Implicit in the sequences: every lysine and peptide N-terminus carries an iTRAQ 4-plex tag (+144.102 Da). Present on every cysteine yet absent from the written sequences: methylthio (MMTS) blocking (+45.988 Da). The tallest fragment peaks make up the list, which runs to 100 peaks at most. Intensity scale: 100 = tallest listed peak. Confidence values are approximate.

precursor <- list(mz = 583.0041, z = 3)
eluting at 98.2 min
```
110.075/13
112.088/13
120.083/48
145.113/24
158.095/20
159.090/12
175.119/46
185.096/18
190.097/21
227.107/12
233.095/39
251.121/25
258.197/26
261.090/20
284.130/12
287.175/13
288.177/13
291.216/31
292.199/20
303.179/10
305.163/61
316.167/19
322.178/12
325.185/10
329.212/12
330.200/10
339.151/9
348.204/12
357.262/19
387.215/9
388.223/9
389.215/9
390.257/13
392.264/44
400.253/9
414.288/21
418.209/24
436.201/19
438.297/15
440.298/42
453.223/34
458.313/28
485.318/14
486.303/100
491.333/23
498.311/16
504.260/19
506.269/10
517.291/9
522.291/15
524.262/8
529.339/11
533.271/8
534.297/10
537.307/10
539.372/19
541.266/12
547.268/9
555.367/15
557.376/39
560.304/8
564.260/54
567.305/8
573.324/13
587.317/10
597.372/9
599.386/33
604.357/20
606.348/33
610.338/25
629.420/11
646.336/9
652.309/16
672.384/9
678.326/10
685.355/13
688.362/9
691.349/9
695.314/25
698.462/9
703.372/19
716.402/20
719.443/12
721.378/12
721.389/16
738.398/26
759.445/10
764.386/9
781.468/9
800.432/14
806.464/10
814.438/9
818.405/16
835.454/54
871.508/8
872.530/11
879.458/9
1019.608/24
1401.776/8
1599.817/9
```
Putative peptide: LVTVPEGTSLDVTK
Probability correct: 0.99
Mods: only the fixed ones
Molecular formula: C72[13C]6H135N17[15N]2O25
Intensity explained: 18%
Bonds covered: 10 of 13
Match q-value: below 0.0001
Source protein: Inosine-5'-monophosphate dehydrogenase (guaB, A0A2W1K407)
Protein positions: 157-170
Taxon: Acidithiobacillus ferrooxidans
Observed mass: 1745.990 Da
Peak annotations: {"291.216": "y1 +K", "392.264": "y2 +T", "491.333": "y3 +V", "606.348": "y4 +D", "719.443": "y5 +L", "806.464": "y6 +S", "258.197": "b1 +L", "357.262": "b2 +V", "458.313": "b3 +T", "557.376": "b4 +V", "587.317": "y10-NH3(2+)", "440.298": "b3-H2O", "539.372": "b4-H2O"}

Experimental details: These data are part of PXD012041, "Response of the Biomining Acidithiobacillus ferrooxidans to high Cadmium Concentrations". In terms of species, the sample is from Acidithiobacillus ferrooxidans ATCC 53993. The sample: strain: ATCC 53993; material: cells; itraq mix: control (114), adapted to 100 mM CdSO4 (115), 60 min shock in 75 mM CdSO4 (116). Proteins were cut into peptides with trypsin. The instrument used was TripleTOF 5600.